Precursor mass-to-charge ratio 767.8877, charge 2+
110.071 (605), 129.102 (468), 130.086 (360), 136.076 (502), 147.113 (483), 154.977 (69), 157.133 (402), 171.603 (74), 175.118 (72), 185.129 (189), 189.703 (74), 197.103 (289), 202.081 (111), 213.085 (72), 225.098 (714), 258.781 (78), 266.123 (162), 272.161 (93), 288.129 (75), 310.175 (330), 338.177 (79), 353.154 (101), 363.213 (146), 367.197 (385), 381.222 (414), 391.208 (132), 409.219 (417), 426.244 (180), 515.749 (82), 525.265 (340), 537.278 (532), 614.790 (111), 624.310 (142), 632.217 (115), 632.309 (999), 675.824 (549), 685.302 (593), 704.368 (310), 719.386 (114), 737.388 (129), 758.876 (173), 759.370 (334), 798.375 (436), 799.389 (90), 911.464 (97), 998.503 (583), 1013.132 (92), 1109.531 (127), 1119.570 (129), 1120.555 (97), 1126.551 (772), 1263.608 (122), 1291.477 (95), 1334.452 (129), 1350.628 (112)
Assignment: ALSHQSLIC(+57.02)GTGYK
Assignment confidence: 0.99
Modified residues: carbamidomethylation on C9; Share of listed intensity explained: 84%; Backbone bonds with an ion: 11 of 13; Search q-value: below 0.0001; Precursor neutral mass: 1533.761 Da; Order not fixed by the main ion series: A1-L2, G10-T11
Peak identities: {"110.071": "immonium H", "129.102": "y1-H2O", "130.086": "y1-NH3", "136.076": "immonium Y", "147.113": "y1", "157.133": "a2", "185.129": "b2", "197.103": "internal-SH-CO", "225.098": "internal-SH", "266.123": "internal-HQ", "272.161": "b3", "310.175": "y2", "353.154": "internal-SHQ", "367.197": "y3", "381.222": "a4", "391.208": "b4-H2O", "409.219": "b4", "525.265": "y5", "537.278": "b5", "624.310": "b6", "632.309": "y11 2+", "675.824": "y12 2+", "685.302": "y6", "719.386": "b7-H2O", "737.388": "b7", "758.876": "p-H2O 2+", "759.370": "p-NH3 2+", "798.375": "y7", "911.464": "y8", "998.503": "y9", "1109.531": "y10-NH3", "1126.551": "y10", "1263.608": "y11", "1350.628": "y12"}

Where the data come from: The sample is from Trichoplax sp. H2. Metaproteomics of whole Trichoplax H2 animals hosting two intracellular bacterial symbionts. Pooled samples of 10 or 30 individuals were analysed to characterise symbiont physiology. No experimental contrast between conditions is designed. Conditions of this sample: material: whole animals. Enzymatic digestion was performed using trypsin. Instrument = Q Exactive; fragmentation = HCD.